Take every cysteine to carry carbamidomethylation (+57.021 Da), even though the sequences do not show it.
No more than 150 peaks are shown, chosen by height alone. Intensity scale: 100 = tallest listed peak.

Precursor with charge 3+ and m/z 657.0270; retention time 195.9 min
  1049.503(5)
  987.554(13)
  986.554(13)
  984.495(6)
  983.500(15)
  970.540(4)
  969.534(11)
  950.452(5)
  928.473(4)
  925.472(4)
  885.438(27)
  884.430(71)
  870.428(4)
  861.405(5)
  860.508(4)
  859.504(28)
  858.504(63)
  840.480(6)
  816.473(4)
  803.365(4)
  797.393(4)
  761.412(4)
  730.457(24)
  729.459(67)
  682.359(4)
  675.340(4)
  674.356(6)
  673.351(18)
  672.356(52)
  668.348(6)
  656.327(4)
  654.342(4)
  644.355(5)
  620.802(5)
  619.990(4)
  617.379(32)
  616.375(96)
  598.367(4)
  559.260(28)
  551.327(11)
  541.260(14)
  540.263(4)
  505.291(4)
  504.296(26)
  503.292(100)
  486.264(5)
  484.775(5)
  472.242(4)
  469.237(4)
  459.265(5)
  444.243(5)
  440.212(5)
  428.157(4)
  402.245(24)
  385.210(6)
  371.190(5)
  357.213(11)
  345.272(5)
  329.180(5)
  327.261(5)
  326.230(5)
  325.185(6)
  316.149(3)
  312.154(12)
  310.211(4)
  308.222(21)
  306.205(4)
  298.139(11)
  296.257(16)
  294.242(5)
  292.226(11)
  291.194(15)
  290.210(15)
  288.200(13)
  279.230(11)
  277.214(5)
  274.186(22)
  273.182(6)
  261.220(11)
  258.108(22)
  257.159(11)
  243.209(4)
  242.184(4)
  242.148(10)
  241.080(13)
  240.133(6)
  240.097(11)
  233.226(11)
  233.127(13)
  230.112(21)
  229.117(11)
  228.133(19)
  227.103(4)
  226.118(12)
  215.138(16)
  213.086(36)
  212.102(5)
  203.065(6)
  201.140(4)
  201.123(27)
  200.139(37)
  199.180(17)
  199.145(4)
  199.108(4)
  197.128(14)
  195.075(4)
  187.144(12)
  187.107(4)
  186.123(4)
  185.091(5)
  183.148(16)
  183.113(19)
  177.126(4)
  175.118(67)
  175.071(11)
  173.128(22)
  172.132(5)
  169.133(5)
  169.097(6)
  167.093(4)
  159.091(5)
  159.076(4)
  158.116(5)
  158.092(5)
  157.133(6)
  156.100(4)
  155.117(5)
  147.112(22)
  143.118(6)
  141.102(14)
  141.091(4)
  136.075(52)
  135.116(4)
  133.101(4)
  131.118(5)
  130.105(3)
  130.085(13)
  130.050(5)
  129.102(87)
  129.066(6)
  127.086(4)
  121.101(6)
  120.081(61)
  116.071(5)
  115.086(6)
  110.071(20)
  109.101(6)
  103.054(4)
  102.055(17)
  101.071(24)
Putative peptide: N[Deamidated]SLKDLPDVQELITQVR, 99%
Error: +3.2 ppm; Explained intensity: 60%; Organism: Homo sapiens; Precursor neutral mass: 1968.059 Da
Peak identities:
m/z 175.118: y1
m/z 274.186: y2
m/z 402.245: y3
m/z 503.292: y4
m/z 616.375: y5
m/z 729.459: y6
m/z 858.504: y7
m/z 986.554: y8
m/z 203.065: b2
m/z 316.149: b3
m/z 444.243: b4
m/z 672.356: b6
m/z 385.210: b7 2+
m/z 884.430: b8
m/z 983.500: b9
m/z 620.802: b11 2+
m/z 158.092: y1-NH3
m/z 257.159: y2-NH3
m/z 486.264: y4-NH3
m/z 598.367: y5-H2O
m/z 969.534: y8-NH3
m/z 484.775: y8-H2O 2+
m/z 298.139: b3-H2O
m/z 541.260: b5-H2O
m/z 654.342: b6-H2O
m/z 175.071: a2
m/z 644.355: a6
m/z 173.128: int. SL-CO
m/z 183.113: int. SL-H2O
m/z 185.091: int. PD-CO
m/z 187.144: int. IT-CO
m/z 197.128: int. IT-H2O
m/z 200.139: int. VQ-CO
m/z 201.123: int. SL
m/z 212.102: int. TQ-H2O
m/z 213.086: int. PD
m/z 215.138: int. IT
m/z 228.133: int. VQ
m/z 229.117: int. DL
m/z 230.112: int. TQ
m/z 240.097: int. QE-H2O
m/z 242.184: int. LK
m/z 258.108: int. QE
m/z 312.154: int. PDV
m/z 329.180: int. TQV
m/z 357.213: int. LKD
m/z 371.190: int. QEL
m/z 440.212: int. PDVQ
m/z 101.071: imm. Q
m/z 102.055: imm. E
m/z 201.140: int. VQ-CO isotope
m/z 504.296: y4 isotope
m/z 617.379: y5 isotope
m/z 730.457: y6 isotope
m/z 859.504: y7 isotope
m/z 860.508: y7 2nd isotope
m/z 885.438: b8 isotope
m/z 970.540: y8-NH3 isotope
m/z 984.495: b9 isotope
m/z 987.554: y8 isotope

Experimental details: Sampled organism(s): Homo sapiens. Recorded for this sample: strain: primary human umbilical vein endothelial cells (HUVEC); material: cells; extract: nuclear protein fraction; treatment: untreated control; method: Q Exactive, data-dependent label-free. The digestion used trypsin. Peptide fragmentation: HCD.